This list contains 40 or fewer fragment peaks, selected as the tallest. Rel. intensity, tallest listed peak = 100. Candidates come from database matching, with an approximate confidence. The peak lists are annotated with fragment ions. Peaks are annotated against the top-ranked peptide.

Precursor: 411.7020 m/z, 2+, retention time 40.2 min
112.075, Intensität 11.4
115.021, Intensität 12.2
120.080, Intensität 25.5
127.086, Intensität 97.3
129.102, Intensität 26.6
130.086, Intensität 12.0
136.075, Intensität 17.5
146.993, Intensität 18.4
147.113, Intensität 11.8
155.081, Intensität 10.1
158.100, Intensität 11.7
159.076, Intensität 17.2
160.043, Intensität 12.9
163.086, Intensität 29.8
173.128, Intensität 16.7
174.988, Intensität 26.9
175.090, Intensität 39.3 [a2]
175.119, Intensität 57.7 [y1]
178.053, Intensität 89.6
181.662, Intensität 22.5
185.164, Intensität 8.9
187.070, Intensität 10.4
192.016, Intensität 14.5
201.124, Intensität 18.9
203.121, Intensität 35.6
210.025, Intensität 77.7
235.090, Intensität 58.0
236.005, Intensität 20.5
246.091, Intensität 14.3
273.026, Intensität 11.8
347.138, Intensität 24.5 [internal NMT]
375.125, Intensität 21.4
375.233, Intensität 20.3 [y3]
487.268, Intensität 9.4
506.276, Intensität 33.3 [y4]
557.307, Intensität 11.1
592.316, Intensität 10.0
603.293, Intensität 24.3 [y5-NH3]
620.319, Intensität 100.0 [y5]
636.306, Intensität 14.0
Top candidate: AMNMTVR, 99%
Mods: none | Calculated monoisotopic mass: 821.3888 Da | Matched intensity: 27% | Backbone bonds with an ion: 4 of 6 | Taxon: Mycobacterium tuberculosis

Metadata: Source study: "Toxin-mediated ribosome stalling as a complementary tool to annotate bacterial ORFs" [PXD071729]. Sample source (organism): Mycobacterium tuberculosis H37Rv. Digestion: trypsin. The instrument in this experiment was Orbitrap Eclipse.